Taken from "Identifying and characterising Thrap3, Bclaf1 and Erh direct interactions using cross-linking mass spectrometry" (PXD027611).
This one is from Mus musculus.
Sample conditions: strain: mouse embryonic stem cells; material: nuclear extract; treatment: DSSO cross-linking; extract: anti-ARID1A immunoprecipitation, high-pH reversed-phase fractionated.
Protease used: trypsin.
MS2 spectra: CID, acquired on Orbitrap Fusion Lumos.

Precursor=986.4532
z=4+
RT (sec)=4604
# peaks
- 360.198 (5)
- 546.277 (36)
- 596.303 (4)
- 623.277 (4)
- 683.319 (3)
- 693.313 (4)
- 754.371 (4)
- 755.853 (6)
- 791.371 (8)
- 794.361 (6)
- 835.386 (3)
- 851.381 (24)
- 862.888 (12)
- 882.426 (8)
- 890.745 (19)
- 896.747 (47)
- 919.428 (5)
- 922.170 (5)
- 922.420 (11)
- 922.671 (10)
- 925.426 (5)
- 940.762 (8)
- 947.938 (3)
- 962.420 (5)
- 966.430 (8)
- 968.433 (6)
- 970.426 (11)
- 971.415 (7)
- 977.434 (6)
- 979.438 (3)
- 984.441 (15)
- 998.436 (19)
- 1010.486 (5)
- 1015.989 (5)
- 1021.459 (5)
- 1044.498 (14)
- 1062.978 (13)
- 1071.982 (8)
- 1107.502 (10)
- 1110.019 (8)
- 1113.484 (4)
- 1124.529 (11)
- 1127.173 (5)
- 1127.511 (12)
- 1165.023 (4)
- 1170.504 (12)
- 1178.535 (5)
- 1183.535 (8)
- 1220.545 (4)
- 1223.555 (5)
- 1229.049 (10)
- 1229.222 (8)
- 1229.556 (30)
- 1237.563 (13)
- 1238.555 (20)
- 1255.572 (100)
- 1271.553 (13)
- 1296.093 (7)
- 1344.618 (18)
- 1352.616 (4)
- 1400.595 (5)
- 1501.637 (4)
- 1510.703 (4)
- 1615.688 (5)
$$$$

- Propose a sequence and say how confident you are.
  - VSAPPGSSAQQNMPPQM[+15.9949]MGGPIQASAEVAQQGTM[+15.9949]WQGR, high

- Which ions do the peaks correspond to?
  y3 360.198
y4 546.277
b7 596.303
y5 693.313
b9 754.371
y6 794.361
y7 851.381
b10 882.426
y35^4+ 922.170
y35^4+ isotope 922.420
y35^4+ 2nd isotope 922.671
y8-NH3 962.420
y8 979.438
b11 1010.486
y19^2+ 1015.989
y20^2+ 1044.498
y9 1107.502
y21^2+ 1110.019
b12 1124.529
y10 1178.535
y22^2+ 1183.535
b13-H2O 1237.563
b13-NH3 1238.555
b13 1255.572
y24^2+ 1296.093
y25^2+ 1344.618
b14 1352.616